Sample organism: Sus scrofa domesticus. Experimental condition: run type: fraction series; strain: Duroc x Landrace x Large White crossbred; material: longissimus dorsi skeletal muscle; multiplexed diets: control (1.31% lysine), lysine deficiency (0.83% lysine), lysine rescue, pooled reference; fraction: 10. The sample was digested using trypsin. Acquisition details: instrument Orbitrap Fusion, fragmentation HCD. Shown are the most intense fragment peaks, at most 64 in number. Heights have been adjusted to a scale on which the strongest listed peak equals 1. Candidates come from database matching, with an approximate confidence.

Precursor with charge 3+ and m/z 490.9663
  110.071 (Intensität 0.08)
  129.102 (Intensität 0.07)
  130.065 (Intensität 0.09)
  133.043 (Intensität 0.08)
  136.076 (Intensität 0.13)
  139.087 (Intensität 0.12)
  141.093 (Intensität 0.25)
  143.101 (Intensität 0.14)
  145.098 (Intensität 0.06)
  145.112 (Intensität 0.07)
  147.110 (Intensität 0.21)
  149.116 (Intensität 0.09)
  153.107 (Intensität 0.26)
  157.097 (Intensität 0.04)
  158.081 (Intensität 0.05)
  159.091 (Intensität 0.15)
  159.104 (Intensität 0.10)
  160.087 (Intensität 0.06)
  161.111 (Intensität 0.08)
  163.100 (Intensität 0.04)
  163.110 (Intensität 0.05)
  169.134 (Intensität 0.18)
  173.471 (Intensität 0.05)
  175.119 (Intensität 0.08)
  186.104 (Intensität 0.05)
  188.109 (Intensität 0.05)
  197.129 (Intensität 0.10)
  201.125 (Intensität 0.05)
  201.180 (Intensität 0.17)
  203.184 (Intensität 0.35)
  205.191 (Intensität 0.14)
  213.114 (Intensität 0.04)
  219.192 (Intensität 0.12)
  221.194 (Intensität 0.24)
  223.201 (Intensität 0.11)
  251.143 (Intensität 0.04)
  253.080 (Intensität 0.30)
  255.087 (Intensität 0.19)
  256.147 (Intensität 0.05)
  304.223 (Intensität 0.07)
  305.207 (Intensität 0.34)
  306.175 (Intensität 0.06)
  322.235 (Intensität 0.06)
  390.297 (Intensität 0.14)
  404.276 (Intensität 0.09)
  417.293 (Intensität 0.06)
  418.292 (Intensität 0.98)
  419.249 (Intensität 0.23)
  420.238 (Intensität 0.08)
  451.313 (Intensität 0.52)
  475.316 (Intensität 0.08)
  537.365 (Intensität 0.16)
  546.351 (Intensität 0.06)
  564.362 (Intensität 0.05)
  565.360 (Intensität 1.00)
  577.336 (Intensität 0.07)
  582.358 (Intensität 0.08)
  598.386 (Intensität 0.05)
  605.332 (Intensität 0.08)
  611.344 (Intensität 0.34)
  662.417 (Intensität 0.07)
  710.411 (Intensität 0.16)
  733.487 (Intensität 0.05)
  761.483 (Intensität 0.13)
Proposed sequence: (itraq8)-IFPVVC(cam)K(itraq8) (near certain)
Modified residues: an iTRAQ 8-plex tag on the N-terminus, carbamidomethylation on C6 and an iTRAQ 8-plex tag on K7
Formula: C55[13C]14H115N15[15N]2O15S
Bond coverage: 6 of 6
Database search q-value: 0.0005
Source protein: Pyruvate kinase (PKM, A0A0B8S031)
Species: Sus scrofa
Specificity: one end was not made by the enzyme
Order not shown by the fragments: none
Fragment annotation:
imm. C(cam)	133.043
y2++	306.175
a1	390.297
b1	418.292
y1	451.313
a2	537.365
b2	565.360
y2	611.344
b3	662.417
y3	710.411
a4	733.487
b4	761.483